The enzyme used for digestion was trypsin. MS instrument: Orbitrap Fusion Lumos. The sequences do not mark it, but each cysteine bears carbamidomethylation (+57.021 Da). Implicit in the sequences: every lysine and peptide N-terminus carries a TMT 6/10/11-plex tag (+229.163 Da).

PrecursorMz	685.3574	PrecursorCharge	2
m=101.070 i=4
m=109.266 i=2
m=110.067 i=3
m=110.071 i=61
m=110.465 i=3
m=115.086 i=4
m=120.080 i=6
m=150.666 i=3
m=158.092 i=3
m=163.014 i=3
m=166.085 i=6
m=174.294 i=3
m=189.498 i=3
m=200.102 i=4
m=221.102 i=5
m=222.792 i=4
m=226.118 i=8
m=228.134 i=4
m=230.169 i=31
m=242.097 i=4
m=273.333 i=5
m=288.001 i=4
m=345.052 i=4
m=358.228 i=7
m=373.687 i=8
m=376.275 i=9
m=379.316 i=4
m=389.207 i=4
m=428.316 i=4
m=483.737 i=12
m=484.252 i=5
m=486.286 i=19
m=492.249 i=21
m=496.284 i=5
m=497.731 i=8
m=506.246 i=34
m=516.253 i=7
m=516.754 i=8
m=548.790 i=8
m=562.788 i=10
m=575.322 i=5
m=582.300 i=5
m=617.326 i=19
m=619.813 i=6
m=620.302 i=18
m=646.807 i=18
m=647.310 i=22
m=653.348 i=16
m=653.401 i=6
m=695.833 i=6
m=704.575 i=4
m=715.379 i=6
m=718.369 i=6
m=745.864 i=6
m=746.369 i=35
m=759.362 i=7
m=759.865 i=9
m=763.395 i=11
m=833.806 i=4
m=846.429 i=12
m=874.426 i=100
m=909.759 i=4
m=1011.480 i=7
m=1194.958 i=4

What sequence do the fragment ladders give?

Precursor m/z 685.3574, charge 2+, neutral mass 1368.700 Da.

b ladder, read from the N-terminal end, beginning with a proton (1.007):
b1 358.228: +357.221 = Q with the terminal +229.16
b2 486.286: +128.058 = Q
b3 617.326: +131.040 = M
b4 746.369: +129.043 = E
b5 874.426: +128.057 = Q
b6 1011.480: +137.054 = H
Gap between the last b ion and the whole peptide (MH+, less water): 340.22 = an unread stretch

What the steps support is QQMEQH<340.22>; they leave the rest open.

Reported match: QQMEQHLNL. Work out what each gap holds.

340.22: LNL, 340.211 by calculation
Peptide mass: 1368.702 Da (calculated).

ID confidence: firm, 99%
Peaks accounted for:
  496.284 y4
  358.228 b1
  486.286 b2
  617.326 b3
  746.369 b4
  874.426 b5
  1011.480 b6
  506.246 b6 2+
  562.788 b7 2+
  619.813 b8 2+
  228.134 y2-H2O
  497.731 b6-NH3 2+
  718.369 a4
  846.429 a5
  101.070 immonium Q
  110.071 immonium H
  230.169 whole tag